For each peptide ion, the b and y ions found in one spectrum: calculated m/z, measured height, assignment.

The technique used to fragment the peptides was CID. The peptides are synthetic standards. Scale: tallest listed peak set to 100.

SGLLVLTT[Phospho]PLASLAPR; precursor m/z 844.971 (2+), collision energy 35
peak 258.1448 5 (b3),
peak 272.1717 20 (y2),
peak 343.2088 30 (y3),
peak 371.2289 13 (b4),
peak 412.7531 3 (y8^2+),
peak 456.2929 14 (y4),
peak 470.2973 31 (b5),
peak 543.3250 52 (y5),
peak 553.7839 7 (y10^2+),
peak 583.3813 29 (b6),
peak 610.3259 5 (y11^2+),
peak 614.3621 23 (y6),
peak 659.8602 9 (y12^2+),
peak 684.4291 16 (b7),
peak 716.4022 23 (y13^2+),
peak 727.4461 7 (y7),
peak 772.9442 14 (y14^2+),
peak 801.4550 22 (y15^2+),
peak 824.4988 100 (y8),
peak 865.4431 4 (b8),
peak 962.4958 2 (b9),
peak 1005.5129 32 (y9),
peak 1075.5798 7 (b10),
peak 1106.5605 57 (y10),
peak 1146.6169 16 (b11),
peak 1219.6447 55 (y11),
peak 1233.6490 4 (b12),
peak 1318.7130 13 (y12),
peak 1346.7332 9 (b13),
peak 1417.7703 20 (b14),
peak 1431.7971 2 (y13),
peak 1514.8230 2 (b15)

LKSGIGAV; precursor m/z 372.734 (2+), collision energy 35
peak 118.0863 21 (y1),
peak 189.1234 5 (y2),
peak 242.1863 62 (b2),
peak 246.1448 11 (y3),
peak 314.1949 12 (b7^2+),
peak 329.2183 2 (b3),
peak 359.2289 4 (y4),
peak 386.2398 20 (b4),
peak 416.2504 2 (y5),
peak 499.3239 100 (b5),
peak 503.2824 98 (y6),
peak 556.3453 7 (b6),
peak 627.3824 74 (b7),
peak 631.3774 17 (y7)

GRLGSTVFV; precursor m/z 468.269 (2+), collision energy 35
peak 214.1299 1 (b2),
peak 265.1547 71 (y2),
peak 327.2139 2 (b3),
peak 336.1954 3 (b7^2+),
peak 364.2231 3 (y3),
peak 384.2354 2 (b4),
peak 409.7296 99 (b8^2+),
peak 552.3028 4 (y5),
peak 572.3151 4 (b6),
peak 671.3835 100 (b7),
peak 722.4083 2 (y7),
peak 818.4519 37 (b8)

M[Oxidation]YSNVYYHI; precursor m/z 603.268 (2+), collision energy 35
peak 269.1608 7 (y2),
peak 298.1474 5 (y4^2+),
peak 311.1060 50 (b2),
peak 347.6816 2 (y5^2+),
peak 398.1380 12 (b3),
peak 432.2242 29 (y3),
peak 448.2191 4 (y7^2+),
peak 512.1810 11 (b4),
peak 529.7507 16 (y8^2+),
peak 537.7211 89 (b8^2+),
peak 595.2875 100 (y4),
peak 611.2494 18 (b5),
peak 694.3559 11 (y5),
peak 774.3127 11 (b6),
peak 808.3988 32 (y6),
peak 895.4308 93 (y7),
peak 937.3760 7 (b7),
peak 1058.4941 7 (y8),
peak 1074.4349 4 (b8)

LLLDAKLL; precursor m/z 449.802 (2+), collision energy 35
peak 227.1754 42 (b2),
peak 245.1860 3 (y2),
peak 336.7182 3 (y6^2+),
peak 340.2595 7 (b3),
peak 373.2809 2 (y3),
peak 384.2549 2 (b7^2+),
peak 393.2602 2 (y7^2+),
peak 444.3181 3 (y4),
peak 526.3235 1 (b5),
peak 559.3450 18 (y5),
peak 654.4185 3 (b6),
peak 672.4291 100 (y6),
peak 767.5026 8 (b7),
peak 785.5131 3 (y7)

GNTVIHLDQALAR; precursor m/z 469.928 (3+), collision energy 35
peak 172.0717 12 (b2),
peak 175.1190 12 (y1),
peak 246.1561 22 (y2),
peak 273.1194 12 (b3),
peak 279.6715 9 (y5^2+),
peak 337.1850 9 (y6^2+),
peak 359.2401 38 (y3),
peak 368.2110 6 (b7^2+),
peak 372.1878 12 (b4),
peak 393.7271 16 (y7^2+),
peak 425.7245 19 (b8^2+),
peak 430.2773 38 (y4),
peak 462.2565 19 (y8^2+),
peak 489.7538 6 (b9^2+),
peak 518.7985 100 (y9^2+),
peak 525.2723 12 (b10^2+),
peak 558.3358 22 (y5),
peak 568.3328 97 (y10^2+),
peak 581.8144 19 (b11^2+),
peak 617.3329 12 (b12^2+),
peak 618.8566 81 (y11^2+),
peak 673.3628 6 (y6),
peak 786.4468 3 (y7)

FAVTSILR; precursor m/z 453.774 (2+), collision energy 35
peak 175.1190 4 (y1),
peak 219.1128 64 (b2),
peak 288.2030 7 (y2),
peak 318.1812 26 (b3),
peak 344.7213 12 (y6^2+),
peak 401.2871 15 (y3),
peak 419.2289 12 (b4),
peak 488.3191 34 (y4),
peak 506.2609 3 (b5),
peak 589.3668 86 (y5),
peak 619.3450 2 (b6),
peak 688.4352 100 (y6),
peak 732.4291 2 (b7),
peak 759.4723 7 (y7)

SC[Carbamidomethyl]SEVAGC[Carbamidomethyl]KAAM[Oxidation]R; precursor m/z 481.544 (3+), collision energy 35
peak 248.0699 10 (b2),
peak 393.1915 19 (y3),
peak 405.1915 3 (y7^2+),
peak 440.7100 6 (y8^2+),
peak 464.1446 3 (b4),
peak 490.2442 6 (y9^2+),
peak 554.7655 8 (y10^2+),
peak 598.2816 100 (y11^2+),
peak 678.2969 2 (y12^2+)

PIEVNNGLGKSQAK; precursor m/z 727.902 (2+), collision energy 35
peak 211.1441 3 (b2),
peak 340.1867 45 (b3),
peak 346.2085 6 (y3),
peak 394.7349 3 (y8^2+),
peak 433.2405 42 (y4),
peak 439.2551 26 (b4),
peak 451.7563 10 (y9^2+),
peak 508.7778 13 (y10^2+),
peak 511.7851 10 (b10^2+),
peak 553.2980 26 (b5),
peak 555.3011 10 (b11^2+),
peak 558.3120 23 (y11^2+),
peak 561.3355 13 (y5),
peak 618.3569 58 (y6),
peak 619.3304 26 (b12^2+),
peak 622.8333 100 (y12^2+),
peak 654.8489 23 (b13^2+),
peak 667.3409 26 (b6),
peak 679.3754 32 (y13^2+),
peak 731.4410 3 (y7),
peak 788.4625 39 (y8),
peak 837.4465 3 (b8),
peak 894.4680 6 (b9),
peak 902.5054 45 (y9),
peak 1016.5483 74 (y10),
peak 1022.5629 23 (b10),
peak 1109.5950 10 (b11),
peak 1115.6167 61 (y11),
peak 1237.6536 13 (b12),
peak 1244.6593 42 (y12),
peak 1308.6907 19 (b13)

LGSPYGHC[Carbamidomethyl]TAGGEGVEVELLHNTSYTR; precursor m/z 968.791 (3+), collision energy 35
peak 436.6896 3 (b8^2+),
peak 439.2299 8 (y3),
peak 487.2134 1 (b9^2+),
peak 496.2514 5 (y8^2+),
peak 518.2609 1 (b5),
peak 526.2620 9 (y4),
peak 551.2427 1 (b11^2+),
peak 552.7935 7 (y9^2+),
peak 575.2824 1 (b6),
peak 579.7535 3 (b12^2+),
peak 617.3148 5 (y10^2+),
peak 627.3097 13 (y5),
peak 666.8489 9 (y11^2+),
peak 672.7855 5 (b14^2+),
peak 712.3413 11 (b7),
peak 722.3197 8 (b15^2+),
peak 731.3702 11 (y12^2+),
peak 741.3526 53 (y6),
peak 786.8410 8 (b16^2+),
peak 809.4152 13 (y14^2+),
peak 836.3752 11 (b17^2+),
peak 872.3719 12 (b8),
peak 873.9365 5 (y15^2+),
peak 878.4115 100 (y7),
peak 900.8965 20 (b18^2+),
peak 902.4472 8 (y16^2+),
peak 930.9579 16 (y17^2+),
peak 957.4385 25 (b19^2+),
peak 973.4196 1 (b9),
peak 991.4955 41 (y8),
peak 1013.9806 3 (b20^2+),
peak 1017.0004 19 (y19^2+),
peak 1044.4568 9 (b10),
peak 1082.5100 24 (b21^2+),
peak 1097.0156 36 (y20^2+),
peak 1101.4781 3 (b11),
peak 1104.5796 27 (y9),
peak 1139.5315 12 (b22^2+),
peak 1158.4996 7 (b12),
peak 1165.5452 23 (y21^2+),
peak 1190.0553 3 (b23^2+),
peak 1194.0559 16 (y22^2+),
peak 1233.6222 28 (y10),
peak 1275.5875 7 (y23^2+),
peak 1287.5422 11 (b13),
peak 1324.1139 8 (y24^2+),
peak 1332.6907 11 (y11),
peak 1344.5637 5 (b14),
peak 1365.6268 5 (b26^2+),
peak 1443.6321 9 (b15),
peak 1461.7333 9 (y12),
peak 1572.6747 7 (b16),
peak 1617.8231 3 (y14),
peak 1800.7858 3 (b18),
peak 1913.8698 3 (b19)

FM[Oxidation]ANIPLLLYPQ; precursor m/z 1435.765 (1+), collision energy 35
peak 593.2752 2 (b5),
peak 803.4120 2 (b7),
peak 843.4974 13 (y7),
peak 916.4961 8 (b8),
peak 1029.5802 22 (b9),
peak 1192.6434 100 (b10),
peak 1289.6963 2 (b11)

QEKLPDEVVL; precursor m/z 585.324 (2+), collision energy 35
peak 231.1703 9 (y2),
peak 330.2387 1 (y3),
peak 456.7737 3 (y8^2+),
peak 470.2427 40 (b8^2+),
peak 499.2875 4 (b4),
peak 519.7769 100 (b9^2+),
peak 521.2950 1 (y9^2+),
peak 671.3610 7 (y6),
peak 784.4451 1 (y7),
peak 840.4098 2 (b7),
peak 912.5400 2 (y8),
peak 939.4782 16 (b8),
peak 1038.5466 2 (b9)

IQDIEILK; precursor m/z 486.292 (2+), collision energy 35
peak 242.1499 22 (b2),
peak 260.1969 2 (y2),
peak 357.1768 5 (b3),
peak 373.2809 2 (y3),
peak 429.7502 8 (y7^2+),
peak 470.2609 1 (b4),
peak 502.3235 3 (y4),
peak 599.3035 1 (b5),
peak 615.4076 8 (y5),
peak 712.3876 2 (b6),
peak 730.4345 100 (y6),
peak 825.4716 2 (b7),
peak 858.4931 13 (y7)